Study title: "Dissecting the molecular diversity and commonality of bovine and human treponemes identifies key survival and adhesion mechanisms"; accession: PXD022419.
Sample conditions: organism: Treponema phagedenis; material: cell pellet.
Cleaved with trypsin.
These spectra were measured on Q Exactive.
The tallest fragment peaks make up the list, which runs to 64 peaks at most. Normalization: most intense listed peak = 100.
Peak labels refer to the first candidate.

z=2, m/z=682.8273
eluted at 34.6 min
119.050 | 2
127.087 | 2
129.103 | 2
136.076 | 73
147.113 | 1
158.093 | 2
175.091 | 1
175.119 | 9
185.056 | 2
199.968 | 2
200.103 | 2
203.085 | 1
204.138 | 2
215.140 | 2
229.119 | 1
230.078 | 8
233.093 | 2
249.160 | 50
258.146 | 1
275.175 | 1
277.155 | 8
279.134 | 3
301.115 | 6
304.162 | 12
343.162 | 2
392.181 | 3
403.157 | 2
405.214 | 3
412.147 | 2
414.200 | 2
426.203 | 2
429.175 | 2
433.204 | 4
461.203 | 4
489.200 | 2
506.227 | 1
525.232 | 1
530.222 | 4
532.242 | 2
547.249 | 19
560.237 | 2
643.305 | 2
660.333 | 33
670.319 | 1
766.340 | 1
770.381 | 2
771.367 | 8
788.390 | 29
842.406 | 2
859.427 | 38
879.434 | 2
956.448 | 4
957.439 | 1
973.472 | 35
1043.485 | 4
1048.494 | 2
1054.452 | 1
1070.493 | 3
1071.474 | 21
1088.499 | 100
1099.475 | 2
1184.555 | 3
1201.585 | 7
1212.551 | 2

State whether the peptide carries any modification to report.
No reportable modification.

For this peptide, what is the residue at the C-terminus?
Residue: arginine (R).

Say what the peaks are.
136.08 → imm. Y
158.09 → y1-NH3
175.12 → y1
200.10 → AQ internal
229.12 → LD internal
230.08 → DN internal
249.16 → a2
277.16 → b2
301.12 → DNA internal
304.16 → y2
343.16 → LDN internal
392.18 → b3
414.20 → LDNA internal
429.18 → DNAQ internal
433.20 → y3
489.20 → b4-NH3
506.23 → b4
530.22 → y4-NH3
547.25 → y4
560.24 → b5-NH3
643.31 → y5-NH3
660.33 → y5
770.38 → y6-H2O
771.37 → y6-NH3
788.39 → y6
842.41 → y7-NH3
859.43 → y7
956.45 → y8-NH3
973.47 → y8
1043.49 → b9-H2O
1070.49 → y9-H2O
1071.47 → y9-NH3
1088.50 → y9
1184.56 → y10-NH3
1201.59 → y10

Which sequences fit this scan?
YLDNAQLNEER
Match confidence: 99%
Other contenders: none

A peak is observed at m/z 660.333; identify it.
m/z 660.333 = y5; the last 5 residues (LNEER), charge 1+.